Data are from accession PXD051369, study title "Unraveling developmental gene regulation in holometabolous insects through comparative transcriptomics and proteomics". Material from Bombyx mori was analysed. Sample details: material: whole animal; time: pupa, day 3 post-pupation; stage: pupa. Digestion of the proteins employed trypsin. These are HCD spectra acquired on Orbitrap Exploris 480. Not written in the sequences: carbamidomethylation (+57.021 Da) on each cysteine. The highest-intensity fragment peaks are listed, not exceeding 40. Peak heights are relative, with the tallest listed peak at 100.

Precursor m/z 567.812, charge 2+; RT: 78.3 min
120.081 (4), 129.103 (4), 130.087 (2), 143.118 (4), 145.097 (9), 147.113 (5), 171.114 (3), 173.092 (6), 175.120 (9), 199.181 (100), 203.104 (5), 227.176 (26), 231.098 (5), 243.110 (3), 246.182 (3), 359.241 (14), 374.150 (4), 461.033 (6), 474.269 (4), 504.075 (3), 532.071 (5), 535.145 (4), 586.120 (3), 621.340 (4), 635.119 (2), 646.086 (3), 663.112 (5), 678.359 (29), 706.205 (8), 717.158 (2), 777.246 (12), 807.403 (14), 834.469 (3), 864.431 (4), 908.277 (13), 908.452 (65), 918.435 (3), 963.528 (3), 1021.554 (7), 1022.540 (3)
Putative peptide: IITEGFDIAR (prob. 99%)
Formula: C51H83N13O16
Matched intensity: 68%
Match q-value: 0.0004
Protein match: Chaperonin subunit 6a zeta (692796, Q2F6C3)
Position in protein: 118-127
Explained peaks:
- y1, 175.120
- y3, 359.241
- y4, 474.269
- y5, 621.340
- y6, 678.359
- y7, 807.403
- y8, 908.452
- b2, 227.176
- a2, 199.181
- TE-CO internal, 203.104
- TE internal, 231.098
- Imm-F, 120.081